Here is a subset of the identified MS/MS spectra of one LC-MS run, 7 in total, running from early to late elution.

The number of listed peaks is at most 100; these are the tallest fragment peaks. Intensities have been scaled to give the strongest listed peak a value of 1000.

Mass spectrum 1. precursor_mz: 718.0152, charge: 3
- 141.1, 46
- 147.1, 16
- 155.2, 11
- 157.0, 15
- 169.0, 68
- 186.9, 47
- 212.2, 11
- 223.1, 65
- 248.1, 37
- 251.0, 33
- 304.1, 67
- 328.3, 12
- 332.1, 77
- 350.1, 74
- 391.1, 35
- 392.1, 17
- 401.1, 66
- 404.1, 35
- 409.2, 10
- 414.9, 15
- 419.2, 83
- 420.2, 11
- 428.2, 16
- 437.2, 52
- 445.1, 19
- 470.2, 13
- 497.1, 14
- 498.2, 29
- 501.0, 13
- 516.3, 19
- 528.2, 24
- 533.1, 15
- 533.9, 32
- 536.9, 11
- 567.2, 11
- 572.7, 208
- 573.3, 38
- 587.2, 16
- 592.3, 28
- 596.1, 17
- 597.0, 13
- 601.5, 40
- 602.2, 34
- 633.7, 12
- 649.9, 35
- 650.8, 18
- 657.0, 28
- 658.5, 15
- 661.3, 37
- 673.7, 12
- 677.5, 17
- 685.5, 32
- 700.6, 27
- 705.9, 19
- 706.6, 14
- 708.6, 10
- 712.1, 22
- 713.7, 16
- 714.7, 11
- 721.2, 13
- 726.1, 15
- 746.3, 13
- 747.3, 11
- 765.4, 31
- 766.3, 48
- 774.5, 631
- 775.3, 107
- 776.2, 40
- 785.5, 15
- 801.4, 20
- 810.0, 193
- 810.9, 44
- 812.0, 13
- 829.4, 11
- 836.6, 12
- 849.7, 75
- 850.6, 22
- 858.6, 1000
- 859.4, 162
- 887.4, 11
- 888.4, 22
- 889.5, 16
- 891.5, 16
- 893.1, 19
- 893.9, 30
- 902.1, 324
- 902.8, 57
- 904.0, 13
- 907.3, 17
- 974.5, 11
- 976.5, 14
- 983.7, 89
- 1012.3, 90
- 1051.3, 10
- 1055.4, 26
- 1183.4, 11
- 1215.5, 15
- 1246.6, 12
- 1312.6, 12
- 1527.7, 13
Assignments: 248.1: y2 +TK, 404.1: y4 +GV, 888.4: y8, 774.5: y14^2, 810.0: y15^2 +A, 858.6: y16^2 +P, 572.7: y16^3, 902.1: y17^2 +S, 983.7: y18^2 +Y, 1012.3: y19^2 +G, 186.9: b2 +EG, 350.1: b3 +Y, 437.2: b4 +S, 765.4: y14-18^2, 169.0: b2-18, 332.1: b3-18, 419.2: b4-18, 712.1: prec-18^3, 420.2: b4-18 M+1, 889.5: y8 M+1
Candidates, best first:
1) EGYSPAPERGGYLNQEGVTK (high, 99%)
Calculated mass: 2151.0233 Da
Explained intensity: 60%
Cleavages seen: 9 of 19
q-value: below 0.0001

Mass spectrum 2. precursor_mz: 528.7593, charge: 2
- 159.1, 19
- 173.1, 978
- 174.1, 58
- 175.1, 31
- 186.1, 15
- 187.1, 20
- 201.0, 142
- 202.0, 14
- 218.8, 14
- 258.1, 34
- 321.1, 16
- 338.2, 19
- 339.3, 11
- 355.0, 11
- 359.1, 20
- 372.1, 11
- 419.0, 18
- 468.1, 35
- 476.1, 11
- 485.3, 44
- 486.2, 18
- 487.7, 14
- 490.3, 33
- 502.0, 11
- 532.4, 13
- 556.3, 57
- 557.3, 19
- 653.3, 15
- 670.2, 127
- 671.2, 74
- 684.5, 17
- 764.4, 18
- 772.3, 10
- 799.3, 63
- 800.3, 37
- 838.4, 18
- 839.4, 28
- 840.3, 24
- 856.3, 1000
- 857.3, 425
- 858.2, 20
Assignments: 485.3: y3 +FYR, 556.3: y4 +A, 670.2: y5 +N, 799.3: y6 +E, 856.3: y7 +G, 201.0: b2 +SI, 258.1: b3 +G, 468.1: y3-17, 839.4: y7-17, 173.1: a2, 359.1: a4, 486.2: y3 M+1, 557.3: y4 M+1, 800.3: y6 M+1, 857.3: y7 M+1
Candidates, best first:
1) SIGENAFYR (high, 99%)
Calculated mass: 1055.5036 Da
Explained intensity: 85%
Cleavages seen: 5 of 8
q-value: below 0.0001

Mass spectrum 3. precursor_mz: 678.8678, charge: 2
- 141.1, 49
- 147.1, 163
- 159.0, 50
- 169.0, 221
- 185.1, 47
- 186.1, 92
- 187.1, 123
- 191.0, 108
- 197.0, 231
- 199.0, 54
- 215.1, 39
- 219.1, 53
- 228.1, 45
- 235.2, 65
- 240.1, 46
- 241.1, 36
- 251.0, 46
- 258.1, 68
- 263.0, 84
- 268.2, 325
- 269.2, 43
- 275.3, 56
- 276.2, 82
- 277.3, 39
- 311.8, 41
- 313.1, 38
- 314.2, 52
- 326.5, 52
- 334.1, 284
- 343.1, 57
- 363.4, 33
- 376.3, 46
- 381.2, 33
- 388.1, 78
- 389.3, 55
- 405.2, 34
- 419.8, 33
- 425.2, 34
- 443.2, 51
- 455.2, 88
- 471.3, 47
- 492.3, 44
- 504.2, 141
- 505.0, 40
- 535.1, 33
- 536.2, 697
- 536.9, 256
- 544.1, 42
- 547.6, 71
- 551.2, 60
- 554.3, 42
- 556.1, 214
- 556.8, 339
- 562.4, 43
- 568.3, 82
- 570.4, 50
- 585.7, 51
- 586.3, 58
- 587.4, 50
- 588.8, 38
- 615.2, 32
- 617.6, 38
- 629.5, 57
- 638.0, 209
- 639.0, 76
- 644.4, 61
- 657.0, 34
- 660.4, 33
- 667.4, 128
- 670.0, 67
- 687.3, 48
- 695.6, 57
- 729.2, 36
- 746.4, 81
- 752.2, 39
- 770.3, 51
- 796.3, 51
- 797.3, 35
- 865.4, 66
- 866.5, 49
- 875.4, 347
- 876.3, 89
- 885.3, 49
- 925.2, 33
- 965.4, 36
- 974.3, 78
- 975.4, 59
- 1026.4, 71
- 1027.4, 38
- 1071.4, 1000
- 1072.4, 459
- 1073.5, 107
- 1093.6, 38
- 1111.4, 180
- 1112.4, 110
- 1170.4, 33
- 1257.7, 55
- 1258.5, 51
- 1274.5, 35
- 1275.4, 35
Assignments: 147.1: y1 +K, 276.2: y2 +E, 405.2: y3 +E, 504.2: y4 +V, 746.4: y6 +EI, 875.4: y7 +E, 1071.4: y9 +PV, 536.2: y9^2, 1257.7: y11 +SV, 187.1: b2 +VS, 388.1: y3-17, 169.0: b2-18, 268.2: b3-18, 159.0: a2, 876.3: y7 M+1, 1072.4: y9 M+1, 1258.5: y11 M+1
Candidates, best first:
1) VSVPVEEIVEEK (high, 99%)
Calculated mass: 1355.7184 Da
Explained intensity: 41%
Cleavages seen: 9 of 11
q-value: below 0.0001

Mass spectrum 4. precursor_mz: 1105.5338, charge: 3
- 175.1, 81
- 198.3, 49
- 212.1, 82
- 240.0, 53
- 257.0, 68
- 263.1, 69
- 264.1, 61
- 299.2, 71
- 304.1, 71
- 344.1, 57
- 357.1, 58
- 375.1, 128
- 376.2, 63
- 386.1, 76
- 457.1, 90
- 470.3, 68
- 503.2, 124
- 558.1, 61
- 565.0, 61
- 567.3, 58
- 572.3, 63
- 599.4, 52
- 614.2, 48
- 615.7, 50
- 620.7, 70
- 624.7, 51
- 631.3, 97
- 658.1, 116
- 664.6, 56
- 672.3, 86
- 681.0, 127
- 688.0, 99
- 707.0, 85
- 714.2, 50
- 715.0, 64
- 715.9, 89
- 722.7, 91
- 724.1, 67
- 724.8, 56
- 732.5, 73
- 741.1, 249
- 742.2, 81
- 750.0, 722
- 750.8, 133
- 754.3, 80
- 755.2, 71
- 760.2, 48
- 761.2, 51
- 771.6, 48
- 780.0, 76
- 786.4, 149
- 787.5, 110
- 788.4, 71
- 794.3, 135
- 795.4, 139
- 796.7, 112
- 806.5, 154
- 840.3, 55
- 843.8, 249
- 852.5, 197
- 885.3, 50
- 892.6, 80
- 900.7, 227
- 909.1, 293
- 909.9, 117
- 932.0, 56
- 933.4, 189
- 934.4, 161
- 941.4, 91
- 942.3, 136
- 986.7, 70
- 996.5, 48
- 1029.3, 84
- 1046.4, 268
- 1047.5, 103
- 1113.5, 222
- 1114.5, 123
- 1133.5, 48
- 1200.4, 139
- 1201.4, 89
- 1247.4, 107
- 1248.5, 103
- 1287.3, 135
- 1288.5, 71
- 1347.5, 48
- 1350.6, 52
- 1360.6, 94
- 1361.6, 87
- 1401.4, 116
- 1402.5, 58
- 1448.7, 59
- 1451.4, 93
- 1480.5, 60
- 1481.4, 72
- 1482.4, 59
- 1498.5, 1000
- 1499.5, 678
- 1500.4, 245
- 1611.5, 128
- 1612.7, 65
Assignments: 175.1: y1 +R, 304.1: y2 +E, 375.1: y3 +A, 503.2: y4 +Q, 631.3: y5 +Q, 794.3: y6 +Y, 941.4: y7 +F, 1113.5: y9 +GD, 1200.4: y10 +S, 1401.4: y12 +NS, 1498.5: y13 +P, 750.0: y13^2, 1611.5: y14 +L, 806.5: y14^2, 470.3: b4, 786.4: b7 +NSD, 933.4: b8 +F, 1046.4: b9 +I, 1133.5: b10 +S, 1247.4: b11 +N, 1360.6: b12 +L, 681.0: b12^2, 852.5: b15^2 +SQQ, 909.1: b16^2 +L, 614.2: y5-17, 1480.5: y13-18, 843.8: b15-17^2 or b15-18^2, 1047.5: b9 M+1, 1114.5: y9 M+1, 1201.4: y10 M+1, 1248.5: b11 M+1, 1361.6: b12 M+1, 1402.5: y12 M+1, 1499.5: y13 M+1, 1612.7: y14 M+1
Candidates, best first:
1) KIDINSDFISNLSQQLPNSSGDFYQQAER (high, 99%)
Calculated mass: 3313.5851 Da
Explained intensity: 54%
Cleavages seen: 19 of 28
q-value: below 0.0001

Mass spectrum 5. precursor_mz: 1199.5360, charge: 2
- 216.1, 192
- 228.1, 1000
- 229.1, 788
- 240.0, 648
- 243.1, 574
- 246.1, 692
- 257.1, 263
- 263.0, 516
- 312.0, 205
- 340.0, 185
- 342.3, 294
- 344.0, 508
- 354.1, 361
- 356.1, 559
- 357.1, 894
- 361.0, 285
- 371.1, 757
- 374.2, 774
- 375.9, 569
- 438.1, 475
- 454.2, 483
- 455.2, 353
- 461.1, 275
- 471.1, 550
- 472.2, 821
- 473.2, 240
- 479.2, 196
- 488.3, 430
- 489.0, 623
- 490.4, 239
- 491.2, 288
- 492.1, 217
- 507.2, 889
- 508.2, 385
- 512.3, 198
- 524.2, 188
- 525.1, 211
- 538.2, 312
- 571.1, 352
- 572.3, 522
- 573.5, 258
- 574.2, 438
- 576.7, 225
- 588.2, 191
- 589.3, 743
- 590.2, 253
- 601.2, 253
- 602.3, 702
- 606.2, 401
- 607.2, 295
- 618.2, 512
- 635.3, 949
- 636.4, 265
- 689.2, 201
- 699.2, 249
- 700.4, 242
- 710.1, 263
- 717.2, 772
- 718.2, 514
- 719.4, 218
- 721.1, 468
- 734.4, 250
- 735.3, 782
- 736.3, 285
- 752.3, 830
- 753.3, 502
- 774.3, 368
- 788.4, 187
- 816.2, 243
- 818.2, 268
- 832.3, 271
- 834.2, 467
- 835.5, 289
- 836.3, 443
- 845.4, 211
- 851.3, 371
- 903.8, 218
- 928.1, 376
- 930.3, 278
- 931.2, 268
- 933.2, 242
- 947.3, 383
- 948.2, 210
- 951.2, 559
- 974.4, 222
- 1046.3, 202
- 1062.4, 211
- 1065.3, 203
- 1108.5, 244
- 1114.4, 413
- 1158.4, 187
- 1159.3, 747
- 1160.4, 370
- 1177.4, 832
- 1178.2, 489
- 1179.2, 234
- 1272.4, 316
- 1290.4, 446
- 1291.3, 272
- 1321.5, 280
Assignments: 246.1: y2 +QV, 374.2: y3 +Q, 488.3: y4 +N, 589.3: y5 +T, 752.3: y6 +Y, 851.3: y7 +V, 1108.5: y9 +QE, 342.3: b3 +LLD, 489.0: b4 +M(ox), 602.3: b5 +L, 717.2: b6 +D, 832.3: b7 +D, 947.3: b8 +D, 1062.4: b9 +D, 1177.4: b10 +D, 228.1: y2-18, 356.1: y3-18, 699.2: b6-18, 1272.4: b11-18, 461.1: a4, 689.2: a6, 590.2: y5 M+1, 753.3: y6 M+1, 948.2: b8 M+1, 1178.2: b10 M+1
Candidates, best first:
1) LLDM(ox)LDDDDDIQEVYTNQQV (high, 99%)
Calculated mass: 2397.0530 Da
Explained intensity: 30%
Cleavages seen: 15 of 19
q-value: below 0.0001

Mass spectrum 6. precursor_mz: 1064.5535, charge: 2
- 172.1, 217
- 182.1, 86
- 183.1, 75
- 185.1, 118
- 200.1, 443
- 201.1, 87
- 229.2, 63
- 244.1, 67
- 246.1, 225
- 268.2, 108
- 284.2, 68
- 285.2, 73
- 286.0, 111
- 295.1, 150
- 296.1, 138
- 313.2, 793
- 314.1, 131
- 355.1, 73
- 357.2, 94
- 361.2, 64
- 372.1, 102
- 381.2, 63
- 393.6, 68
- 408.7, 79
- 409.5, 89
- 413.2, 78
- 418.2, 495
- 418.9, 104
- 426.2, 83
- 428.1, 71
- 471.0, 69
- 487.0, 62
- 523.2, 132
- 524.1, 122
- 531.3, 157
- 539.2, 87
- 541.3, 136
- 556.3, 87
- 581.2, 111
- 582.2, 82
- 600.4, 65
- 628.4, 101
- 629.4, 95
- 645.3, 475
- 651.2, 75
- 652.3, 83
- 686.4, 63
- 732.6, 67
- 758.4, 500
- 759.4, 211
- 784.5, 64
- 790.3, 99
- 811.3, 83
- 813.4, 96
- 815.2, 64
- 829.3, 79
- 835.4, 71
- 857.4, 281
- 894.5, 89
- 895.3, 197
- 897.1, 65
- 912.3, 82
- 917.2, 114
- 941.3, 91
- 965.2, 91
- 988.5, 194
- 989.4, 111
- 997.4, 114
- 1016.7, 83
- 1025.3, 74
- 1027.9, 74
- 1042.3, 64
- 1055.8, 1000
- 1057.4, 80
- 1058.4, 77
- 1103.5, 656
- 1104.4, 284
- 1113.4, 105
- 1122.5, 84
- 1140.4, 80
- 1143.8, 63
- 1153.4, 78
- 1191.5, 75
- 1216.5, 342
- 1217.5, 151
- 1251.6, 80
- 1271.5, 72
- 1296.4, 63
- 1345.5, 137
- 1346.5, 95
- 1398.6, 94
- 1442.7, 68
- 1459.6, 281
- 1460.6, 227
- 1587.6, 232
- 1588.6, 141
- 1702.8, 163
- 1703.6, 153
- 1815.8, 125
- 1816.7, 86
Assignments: 246.1: y2 +VK, 361.2: y3 +D, 418.2: y4 +G, 531.3: y5 +I, 645.3: y6 +N, 758.4: y7 +I, 857.4: y8 +V, 988.5: y9 +M, 1103.5: y10 +D, 1216.5: y11 +I, 1345.5: y12 +E, 1459.6: y13 +N, 1587.6: y15 +GA, 1702.8: y16 +D, 1815.8: y17 +L, 965.2: y18^2 +I, 200.1: b2 +QA, 313.2: b3 +I, 426.2: b4 +L, 541.3: b5 +D, 912.3: b9, 1140.4: b11 +ID, 1271.5: b12 +M, 229.2: y2-17, 1442.7: y13-17, 182.1: b2-18, 295.1: b3-18, 523.2: b5-18, 581.2: b6-17, 651.2: b7-18, 652.3: b7-17, 894.5: b9-18, 895.3: b9-17, 1122.5: b11-18, 172.1: a2, 285.2: a3, 997.4: a10, 1055.8: prec-18^2, 759.4: y7 M+1, 989.4: y9 M+1, 1104.4: y10 M+1, 1217.5: y11 M+1, 1346.5: y12 M+1, 1460.6: y13 M+1, 1588.6: y15 M+1, 1703.6: y16 M+1, 1816.7: y17 M+1
Candidates, best first:
1) QAILDGANEIDMVINIGDVK (high, 99%)
Calculated mass: 2127.0882 Da
Explained intensity: 69%
Cleavages seen: 16 of 19
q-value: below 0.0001

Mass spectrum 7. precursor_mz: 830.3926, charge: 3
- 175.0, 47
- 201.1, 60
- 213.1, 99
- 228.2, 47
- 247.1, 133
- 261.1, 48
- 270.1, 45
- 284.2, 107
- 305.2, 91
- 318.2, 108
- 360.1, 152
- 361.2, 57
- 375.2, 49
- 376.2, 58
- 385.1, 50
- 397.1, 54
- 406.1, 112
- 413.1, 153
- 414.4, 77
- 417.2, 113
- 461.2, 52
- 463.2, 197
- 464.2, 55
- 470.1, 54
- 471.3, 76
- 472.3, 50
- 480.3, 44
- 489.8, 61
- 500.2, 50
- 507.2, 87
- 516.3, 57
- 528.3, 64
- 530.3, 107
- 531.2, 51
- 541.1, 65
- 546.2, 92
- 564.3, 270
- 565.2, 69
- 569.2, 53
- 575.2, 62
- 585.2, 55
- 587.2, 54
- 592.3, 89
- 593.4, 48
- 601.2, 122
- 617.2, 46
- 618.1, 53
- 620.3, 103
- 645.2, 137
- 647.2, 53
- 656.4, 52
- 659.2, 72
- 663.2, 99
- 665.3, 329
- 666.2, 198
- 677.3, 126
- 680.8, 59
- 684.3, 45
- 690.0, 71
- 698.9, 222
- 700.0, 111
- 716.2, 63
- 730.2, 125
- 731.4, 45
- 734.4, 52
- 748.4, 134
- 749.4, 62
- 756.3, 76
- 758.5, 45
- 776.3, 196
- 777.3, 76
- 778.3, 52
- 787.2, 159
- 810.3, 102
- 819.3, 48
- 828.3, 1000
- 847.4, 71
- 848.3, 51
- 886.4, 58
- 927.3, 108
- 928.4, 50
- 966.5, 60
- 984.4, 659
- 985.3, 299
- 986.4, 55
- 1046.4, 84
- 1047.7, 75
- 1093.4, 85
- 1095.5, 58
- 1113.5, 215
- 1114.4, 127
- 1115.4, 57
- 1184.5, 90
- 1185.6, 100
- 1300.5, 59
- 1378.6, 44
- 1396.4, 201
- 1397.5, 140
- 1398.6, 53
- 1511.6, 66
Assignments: 305.2: y3 +SAK, 406.1: y4 +T, 463.2: y5 +G, 564.3: y6 +T, 665.3: y7 +T, 828.3: y8 +Y, 984.4: y10 +GV, 1113.5: y11 +E, 1184.5: y12 +A, 698.9: y14^2 +PD, 1511.6: y15 +D, 756.3: y15^2, 247.1: b2 +MD, 360.1: b3 +L, 507.2: b4 +F, 620.3: b5 +L, 677.3: b6 +G, 776.3: b7 +V, 847.4: b8 +A, 1093.4: b10 +MD, 546.2: y6-18, 647.2: y7-18, 810.3: y8-18, 966.5: y10-18, 1095.5: y11-18, 1378.6: y14-18, 565.2: y6 M+1, 777.3: b7 M+1, 985.3: y10 M+1, 1114.4: y11 M+1
Candidates, best first:
1) MDLFLGVAMDPDAEGVYTTGTSAK (high, 99%)
Calculated mass: 2488.1502 Da
Explained intensity: 50%
Cleavages seen: 18 of 23
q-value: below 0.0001

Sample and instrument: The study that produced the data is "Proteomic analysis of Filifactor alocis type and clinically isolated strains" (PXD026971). The sample was obtained from Filifactor alocis. Conditions of this sample: material: cells; medium: fastidious anaerobe agar; time: 3 days; extract: tryptic digest (PreOmics iST). Protein cleavage by trypsin. Recorded with HCD fragmentation (instrument: Orbitrap Fusion). Fragment masses are of low resolution, good to about 0.5 m/z.